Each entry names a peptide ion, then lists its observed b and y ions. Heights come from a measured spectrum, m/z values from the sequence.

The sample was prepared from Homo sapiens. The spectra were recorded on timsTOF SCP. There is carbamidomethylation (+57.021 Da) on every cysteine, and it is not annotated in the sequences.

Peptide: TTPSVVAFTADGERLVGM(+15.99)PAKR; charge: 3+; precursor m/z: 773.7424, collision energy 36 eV
1059.062 <1.000> y(20)^2, 967.020 <0.775> y(18)^2, 917.486 <0.682> y(17)^2, 867.951 <0.721> y(16)^2, 832.433 <0.752> y(15)^2
774.429 <0.706> y(7), 758.899 <0.659> y(14)^2, 675.361 <0.721> y(6), 656.361 <0.550> b(7), 486.256 <0.977> b(5)

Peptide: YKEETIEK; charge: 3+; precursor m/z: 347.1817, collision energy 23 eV
748.372 <0.405> y(6), 651.298 <0.513> b(5), 619.330 <0.570> y(5), 438.737 <1.000> y(7)^2, 389.239 <0.601> y(3)

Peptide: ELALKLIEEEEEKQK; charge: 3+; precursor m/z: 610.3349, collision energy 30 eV
1274.647 <0.213> y(10), 1161.563 <0.787> y(9), 1048.479 <0.470> y(8), 919.437 <0.503> y(7), 850.477 <0.628> y(14)^2
841.946 <0.475> b(14)^2, 793.935 <0.606> y(13)^2, 790.394 <0.372> y(6), 781.518 <0.688> b(7), 758.417 <0.584> y(12)^2
701.875 <1.000> y(11)^2, 668.434 <0.519> b(6), 661.352 <0.639> y(5), 581.285 <0.973> y(9)^2, 555.350 <0.388> b(5)
532.309 <0.383> y(4), 520.305 <0.743> b(9)^2, 460.222 <0.727> y(7)^2, 427.255 <0.459> b(4), 403.266 <0.918> y(3)
395.701 <0.060> y(6)^2, 314.171 <0.497> b(3), 243.134 <0.606> b(2)

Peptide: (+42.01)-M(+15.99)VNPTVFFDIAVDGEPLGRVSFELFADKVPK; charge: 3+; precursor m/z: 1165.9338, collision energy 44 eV
1448.268 <0.528> y(26)^2, 1137.610 <0.514> y(21)^2, 1102.092 <0.063> y(20)^2, 1052.557 <0.662> y(19)^2, 995.044 <0.423> y(18)^2
847.402 <0.394> b(7), 804.461 <0.683> y(7), 700.333 <0.570> b(6), 601.265 <0.591> b(5), 597.332 <0.747> y(10)^2
500.217 <0.563> b(4), 471.329 <0.465> y(4), 403.165 <1.000> b(3), 343.234 <0.197> y(3), 289.122 <0.549> b(2)

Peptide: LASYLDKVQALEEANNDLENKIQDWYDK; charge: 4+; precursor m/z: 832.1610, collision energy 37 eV
1332.151 <0.285> y(22)^2, 1180.092 <0.661> b(21)^2, 1154.540 <0.489> y(19)^2, 1119.021 <0.419> y(18)^2, 1095.547 <0.317> y(8)
1089.594 <1.000> b(10), 1062.479 <0.468> y(17)^2, 1018.557 <0.306> b(9), 997.958 <0.731> y(16)^2, 937.960 <0.188> b(17)^2
933.437 <0.274> y(15)^2, 897.918 <0.618> y(14)^2, 791.430 <0.452> b(7), 730.885 <0.527> b(13)^2, 726.362 <0.699> y(11)^2
726.309 <0.607> y(5), 666.364 <0.624> b(12)^2, 663.335 <0.452> b(6), 611.282 <0.468> y(4), 605.299 <0.575> y(9)^2
601.843 <0.559> b(11)^2, 548.308 <0.699> b(5), 545.301 <0.511> b(10)^2, 509.782 <0.559> b(9)^2, 435.224 <0.436> b(4)
425.203 <0.586> y(3), 396.219 <0.575> b(7)^2

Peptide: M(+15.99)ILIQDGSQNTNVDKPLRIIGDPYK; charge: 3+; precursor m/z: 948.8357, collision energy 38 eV
1349.697 <0.074> b(24)^2, 1179.606 <0.587> y(21)^2, 1002.492 <0.264> b(9), 730.380 <0.686> b(6), 650.393 <0.694> y(11)^2
615.353 <0.248> b(5), 487.295 <0.331> b(4), 407.229 <1.000> y(3), 374.211 <0.752> b(3)

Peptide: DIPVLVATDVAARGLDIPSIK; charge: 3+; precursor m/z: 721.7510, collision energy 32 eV
968.067 <0.477> y(19)^2, 919.541 <0.477> y(18)^2, 870.007 <0.615> y(17)^2, 813.465 <0.205> y(16)^2, 809.477 <0.046> b(8)
763.930 <0.646> y(15)^2, 746.430 <0.497> b(15)^2, 728.412 <0.359> y(14)^2, 677.888 <1.000> y(13)^2, 637.392 <0.215> b(6)
570.840 <0.046> y(11)^2, 557.366 <0.272> y(5), 444.282 <0.472> y(4), 425.239 <0.313> b(4)

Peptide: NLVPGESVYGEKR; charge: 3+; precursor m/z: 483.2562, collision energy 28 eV
1121.559 <0.069> y(10), 1024.506 <0.143> y(9), 967.484 <0.212> y(8), 838.442 <0.151> y(7), 751.410 <0.182> y(6)
652.341 <0.322> y(5), 610.817 <0.140> y(11)^2, 561.283 <1.000> y(10)^2, 512.757 <0.210> y(9)^2, 489.278 <0.212> y(4)
484.246 <0.261> y(8)^2, 419.725 <0.212> y(7)^2, 376.208 <0.227> y(6)^2, 327.203 <0.300> b(3), 303.214 <0.097> y(2)
228.134 <0.303> b(2)

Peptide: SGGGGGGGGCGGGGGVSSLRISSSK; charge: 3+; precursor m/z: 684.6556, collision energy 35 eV
1177.654 <0.389> y(12), 964.542 <0.328> y(9), 897.432 <0.847> y(21)^2, 868.921 <0.641> y(20)^2, 840.410 <0.221> y(19)^2
811.899 <0.809> y(18)^2, 783.389 <0.786> y(17)^2, 754.878 <1.000> y(16)^2, 677.394 <0.649> y(6), 674.863 <0.603> y(15)^2
646.352 <0.855> y(14)^2, 617.841 <0.588> y(13)^2, 560.820 <0.626> y(11)^2, 532.309 <0.382> y(10)^2, 482.775 <0.672> y(9)^2
439.259 <0.779> y(8)^2, 259.104 <0.695> b(4)

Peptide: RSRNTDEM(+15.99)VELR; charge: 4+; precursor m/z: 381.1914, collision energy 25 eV
516.314 <0.797> y(4), 503.722 <0.688> b(8)^2, 430.204 <0.703> b(7)^2, 417.246 <0.478> y(3), 365.683 <0.804> b(6)^2
288.203 <0.391> y(2), 200.624 <1.000> b(3)^2

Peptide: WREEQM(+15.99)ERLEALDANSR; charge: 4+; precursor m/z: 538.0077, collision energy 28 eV
876.367 <0.149> b(6), 851.896 <0.281> b(13)^2, 794.383 <0.182> b(12)^2, 746.379 <0.330> y(7), 737.841 <0.307> b(11)^2
729.331 <0.261> b(5), 710.846 <0.406> y(12)^2, 702.322 <0.429> b(10)^2, 675.342 <0.182> y(6), 637.801 <0.363> b(9)^2
601.273 <0.241> b(4), 581.259 <0.551> b(8)^2, 562.258 <1.000> y(5), 472.230 <0.191> b(3), 447.231 <0.515> y(4)
376.194 <0.904> y(3), 262.151 <0.313> y(2)

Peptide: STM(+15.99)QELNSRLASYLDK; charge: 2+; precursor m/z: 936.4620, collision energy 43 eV
1166.616 <0.526> y(10), 820.351 <0.459> b(7), 696.356 <0.549> y(6), 625.319 <0.692> y(5), 593.224 <0.398> b(5)
538.287 <1.000> y(4), 375.224 <0.662> y(3)

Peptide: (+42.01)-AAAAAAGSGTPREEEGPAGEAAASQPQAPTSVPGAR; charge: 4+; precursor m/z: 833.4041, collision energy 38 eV
1366.707 <0.326> y(14), 1080.580 <0.174> y(11), 983.527 <0.268> y(10), 855.468 <0.457> y(9), 847.392 <0.478> b(19)^2
784.431 <0.645> y(8), 771.363 <0.623> b(10), 540.793 <1.000> y(11)^2, 526.262 <0.696> b(7), 469.241 <0.558> b(6)
428.238 <0.558> y(9)^2, 400.230 <0.645> y(4), 398.203 <0.602> b(5), 327.166 <0.971> b(4), 256.129 <0.841> b(3)

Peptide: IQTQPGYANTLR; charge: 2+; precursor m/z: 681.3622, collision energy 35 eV
1120.575 <0.142> y(10), 1019.527 <0.145> y(9), 891.468 <1.000> y(8), 859.431 <0.112> b(8), 794.416 <0.254> y(7)
788.394 <0.257> b(7), 625.330 <0.246> b(6), 574.331 <0.320> y(5), 568.309 <0.240> b(5), 503.294 <0.306> y(4)
471.256 <0.284> b(4), 389.251 <0.131> y(3), 343.198 <0.527> b(3), 242.150 <0.273> b(2)